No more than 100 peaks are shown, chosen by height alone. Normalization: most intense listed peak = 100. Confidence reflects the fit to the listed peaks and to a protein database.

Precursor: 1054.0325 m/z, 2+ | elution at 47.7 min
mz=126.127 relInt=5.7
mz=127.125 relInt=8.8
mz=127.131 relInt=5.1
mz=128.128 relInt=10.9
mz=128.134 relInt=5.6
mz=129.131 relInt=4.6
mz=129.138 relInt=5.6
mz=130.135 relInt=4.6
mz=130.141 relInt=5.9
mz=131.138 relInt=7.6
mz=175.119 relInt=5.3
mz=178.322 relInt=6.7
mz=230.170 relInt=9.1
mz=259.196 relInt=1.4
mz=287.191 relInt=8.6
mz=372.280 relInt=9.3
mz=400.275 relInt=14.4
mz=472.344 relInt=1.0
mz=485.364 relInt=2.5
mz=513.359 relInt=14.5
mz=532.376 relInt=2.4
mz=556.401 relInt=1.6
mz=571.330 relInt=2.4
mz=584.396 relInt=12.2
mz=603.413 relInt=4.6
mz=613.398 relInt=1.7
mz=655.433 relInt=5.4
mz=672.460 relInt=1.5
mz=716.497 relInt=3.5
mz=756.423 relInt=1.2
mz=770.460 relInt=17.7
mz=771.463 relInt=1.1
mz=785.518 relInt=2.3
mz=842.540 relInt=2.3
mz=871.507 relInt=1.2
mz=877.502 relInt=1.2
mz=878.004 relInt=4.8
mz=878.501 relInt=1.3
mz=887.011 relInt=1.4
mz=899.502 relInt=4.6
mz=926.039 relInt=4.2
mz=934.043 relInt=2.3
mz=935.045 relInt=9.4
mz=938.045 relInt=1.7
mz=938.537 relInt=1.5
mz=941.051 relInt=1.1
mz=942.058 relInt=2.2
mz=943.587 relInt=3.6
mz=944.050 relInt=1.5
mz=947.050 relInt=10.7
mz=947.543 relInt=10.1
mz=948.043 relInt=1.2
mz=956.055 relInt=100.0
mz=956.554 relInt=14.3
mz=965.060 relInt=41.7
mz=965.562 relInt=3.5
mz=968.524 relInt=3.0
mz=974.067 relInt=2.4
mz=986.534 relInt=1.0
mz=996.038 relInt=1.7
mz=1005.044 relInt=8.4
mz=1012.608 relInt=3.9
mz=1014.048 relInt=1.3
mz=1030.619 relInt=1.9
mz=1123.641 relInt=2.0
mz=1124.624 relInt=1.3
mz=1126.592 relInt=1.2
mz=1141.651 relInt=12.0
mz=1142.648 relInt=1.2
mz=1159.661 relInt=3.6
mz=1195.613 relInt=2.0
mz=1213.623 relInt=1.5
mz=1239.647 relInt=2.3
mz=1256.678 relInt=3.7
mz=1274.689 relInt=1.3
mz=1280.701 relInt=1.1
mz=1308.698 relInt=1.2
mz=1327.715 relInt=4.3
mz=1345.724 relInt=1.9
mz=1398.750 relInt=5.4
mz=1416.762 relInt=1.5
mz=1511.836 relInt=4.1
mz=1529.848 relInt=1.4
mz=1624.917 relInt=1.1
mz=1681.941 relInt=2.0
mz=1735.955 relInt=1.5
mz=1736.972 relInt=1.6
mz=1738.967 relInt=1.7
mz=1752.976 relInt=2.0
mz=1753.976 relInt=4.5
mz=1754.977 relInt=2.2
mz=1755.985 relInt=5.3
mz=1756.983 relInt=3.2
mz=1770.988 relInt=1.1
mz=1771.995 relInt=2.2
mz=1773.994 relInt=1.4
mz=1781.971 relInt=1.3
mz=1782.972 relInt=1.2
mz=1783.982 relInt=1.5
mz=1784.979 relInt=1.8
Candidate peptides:
1) [TMT6plex]-GILAADES[Phospho]TGS[Phospho]IAK[TMT6plex]R [more likely than not, 70%]
2) [TMT6plex]-GILAADEST[Phospho]GS[Phospho]IAK[TMT6plex]R [less likely, 25%]
Marked peaks (best match):
- 770.46: b6
- 513.36: b3
- 400.28: b2
- 584.40: b4
- 128.13: reporter
- 372.28: a2
- 230.17: intact tag
- 127.13: reporter
- 287.19: b1
- 1005.04: p-98(2+)
- 131.14: reporter
- 130.14: reporter
- 126.13: reporter
- 129.14: reporter
- 128.13: reporter
- 655.43: b5
- 175.12: y1
- 127.13: reporter
- 129.13: reporter
- 130.14: reporter
- 603.41: y3
- 899.50: b7
- 943.59: y7-98
- 716.50: y4
- 968.52: b8-98
- 485.36: a3
- 532.38: y2
- 842.54: y6-98
- 785.52: y5-98
- 556.40: a4
- 259.20: a1
- 1126.59: b10-98
- 871.51: a7
- 771.46: b6 13C

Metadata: This sample is of Mus musculus origin. The sample: strain: C57BL/6J; material: quadriceps muscle; extract: TiO2 phosphopeptide enrichment (acetyl-lysine flow-through); sex: female; mixed groups: young, aged, aged + Corylin, pooled reference. Enzymatic digestion was performed using trypsin. Spectra were acquired on Orbitrap Fusion Lumos.